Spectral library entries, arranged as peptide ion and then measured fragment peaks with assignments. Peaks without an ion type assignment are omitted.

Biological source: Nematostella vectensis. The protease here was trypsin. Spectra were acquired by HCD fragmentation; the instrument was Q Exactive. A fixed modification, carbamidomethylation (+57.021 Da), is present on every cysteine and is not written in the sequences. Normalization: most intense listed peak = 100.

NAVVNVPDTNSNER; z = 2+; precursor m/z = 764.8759
158.093 12 a2
171.114 2 internal AV
171.150 2 internal VV-28
175.119 4 y1
186.088 27 b2
186.124 4 internal VN-28
199.144 3 internal VV
214.119 10 internal VN
257.162 9 a3
267.146 3 b3-18
268.130 6 b3-17
285.157 57 b3
313.188 11 internal VVN
367.200 1 b4-17
384.224 9 b4
412.257 2 internal VVNV
466.709 3 y8^2
481.241 10 b5-17
498.269 10 b5
505.237 2 y4
580.310 7 b6-17
597.337 12 b6
619.284 2 y5
720.329 13 y6
835.353 2 y7
915.385 3 y8-17
932.409 100 y8
1031.479 9 y9
1128.495 3 y10-17
1145.522 29 y10
1244.590 29 y11
Match confidence: very high, 99%

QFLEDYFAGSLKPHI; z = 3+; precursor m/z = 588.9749
136.076 69 Y immonium
201.124 10 internal SL
215.140 47 internal LE-28
233.166 26 internal FL-28
235.120 31 internal PH
243.135 23 internal LE
248.140 29 a2
251.104 19 internal DY-28
261.161 32 internal FL
269.162 18 y2
276.135 13 b2
279.099 15 internal DY
358.160 18 internal LED
366.215 100 y3
372.193 15 b3-17
376.228 21 y7^2
408.141 11 internal EDY
411.747 16 y8^2
485.285 12 y9^2
494.309 16 y4
583.302 9 p-17^3
607.395 10 y5
615.279 45 b5-18
624.328 13 y11^2
688.849 17 y12^2
694.429 10 y6
751.449 67 y7
778.343 49 b6-18
822.485 57 y8
925.408 17 b7-18
969.555 18 y9
Match confidence: very high, 99%

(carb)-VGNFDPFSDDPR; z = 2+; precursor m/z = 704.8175
115.087 26 a1
120.081 46 F immonium
143.082 19 b1
172.072 11 internal GN
175.120 7 y1
200.103 4 b2
217.135 5 internal PF-28
245.131 3 internal PF
255.145 4 y2-17
262.120 5 internal NF
272.173 100 y2
314.144 8 b3
417.195 2 y7^2
434.167 7 internal GNFD
461.222 2 b4
562.217 6 internal PFSDD
589.259 2 y5
833.381 37 y7
948.411 10 y8
1095.463 4 y9
1266.524 5 y11
Match confidence: high, 85%

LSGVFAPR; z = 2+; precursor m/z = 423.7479
60.045 5 S immonium
70.066 15 P immonium
72.082 17 V immonium
86.097 100 L/I immonium
120.081 11 F immonium
173.129 9 a2
175.120 4 y1
183.114 5 b2-18
201.124 9 b2
240.134 4 b3-18
255.147 2 y2-17
258.146 2 b3
343.207 2 y3
490.280 10 y4
504.287 2 b5
646.369 10 y6
733.397 9 y7
Match confidence: very high, 98%